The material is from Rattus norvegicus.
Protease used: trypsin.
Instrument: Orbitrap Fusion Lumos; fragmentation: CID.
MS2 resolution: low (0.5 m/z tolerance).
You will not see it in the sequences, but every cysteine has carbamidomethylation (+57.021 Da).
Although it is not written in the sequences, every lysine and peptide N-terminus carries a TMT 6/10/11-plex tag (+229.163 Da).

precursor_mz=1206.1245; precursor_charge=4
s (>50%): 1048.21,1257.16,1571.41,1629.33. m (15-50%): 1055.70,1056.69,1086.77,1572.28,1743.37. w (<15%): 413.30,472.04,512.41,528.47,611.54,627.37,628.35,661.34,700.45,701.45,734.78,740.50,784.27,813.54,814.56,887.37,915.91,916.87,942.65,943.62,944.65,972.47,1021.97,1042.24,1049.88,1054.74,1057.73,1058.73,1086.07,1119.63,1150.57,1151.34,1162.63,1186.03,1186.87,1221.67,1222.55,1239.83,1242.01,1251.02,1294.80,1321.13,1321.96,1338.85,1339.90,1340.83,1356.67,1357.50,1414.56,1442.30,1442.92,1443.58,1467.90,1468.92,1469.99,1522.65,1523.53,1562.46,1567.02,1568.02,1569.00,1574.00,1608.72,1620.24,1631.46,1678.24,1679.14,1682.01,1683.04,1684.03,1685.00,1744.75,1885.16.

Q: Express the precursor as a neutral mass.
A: Multiplying (m/z − 1.00728) by 4 gives a neutral mass of 4820.469 Da.

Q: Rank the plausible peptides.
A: QVQDLELPSVEVDPCGDAQAAAEGAVLGLYEYDDLKQK (0.99)

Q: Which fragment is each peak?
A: y17^2 = 1186.03, y19^2 = 1257.16, y20^2 = 1321.13, y21^2 = 1356.67, y24^2 = 1522.65, y27^2 = 1678.24, b4 = 700.45, b5 = 813.54, b6 = 942.65, b7 = 1055.70, b10 = 1338.85, b11 = 1467.90, b12 = 1567.02, b13 = 1682.01, y26^3 or y15^2 = 1086.07, b4 isotope = 701.45, b5 isotope = 814.56, b6 isotope = 943.62, b7 isotope = 1056.69, b10 isotope = 1339.90, b12 isotope = 1568.02, b13 isotope = 1683.04

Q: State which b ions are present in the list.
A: b4, b5, b6, b7, b10, b11, b12 and b13.

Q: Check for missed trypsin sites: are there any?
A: Count: 1. Location: after K36.